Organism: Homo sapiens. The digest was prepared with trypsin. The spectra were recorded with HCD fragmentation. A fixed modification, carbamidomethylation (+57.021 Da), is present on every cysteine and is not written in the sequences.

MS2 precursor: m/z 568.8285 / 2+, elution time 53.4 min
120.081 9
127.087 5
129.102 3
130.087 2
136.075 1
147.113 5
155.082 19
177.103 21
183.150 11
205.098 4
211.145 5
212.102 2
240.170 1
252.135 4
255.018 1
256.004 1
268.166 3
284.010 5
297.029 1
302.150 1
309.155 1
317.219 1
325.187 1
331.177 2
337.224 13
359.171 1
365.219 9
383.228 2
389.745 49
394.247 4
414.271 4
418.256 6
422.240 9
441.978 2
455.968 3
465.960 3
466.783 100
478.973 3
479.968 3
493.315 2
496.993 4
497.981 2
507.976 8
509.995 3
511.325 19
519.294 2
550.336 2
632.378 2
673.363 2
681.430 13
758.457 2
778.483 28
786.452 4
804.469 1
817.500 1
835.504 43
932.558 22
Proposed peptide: GFPGPIGPPGLK (near certain, 99%)
Modified residues: none | Molecular formula: C55H85N13O13 | Monoisotopic mass: 1135.6390 Da | Error: +3.0 ppm | Cleavages seen: 8 of 11 | From protein: Macrophage scavenger receptor types I and II (MSR1, P21757) | Neutral mass: 1135.642 Da | Residues whose order the peaks leave open: G1-F2, I6-G7, G10-L11
Peak annotations: y10++ 466.783, y8++ 389.745, y9+ 835.504, y8+ 778.483, y10+ 932.558, a2+ 177.103, y5+ 511.325, internal-PG 155.082, y7+ 681.430, internal-PI-CO 183.150, internal-PGPI 365.219, internal-PGPIG 422.240, imm(F) 120.081, y9++ 418.256, internal-PG-CO 127.087, y1+ 147.113, internal-PI 211.145, internal-PGP 252.135, y4+ 414.271, b2+ 205.098, y1-H2O+ 129.102, internal-GPI 268.166, a4+ 331.177, y1-NH3+ 130.087, internal-PGPIGP 519.294, internal-GPIG 325.187, b4+ 359.171, y3+ 317.219, internal-GPPG 309.155, b3+ 302.150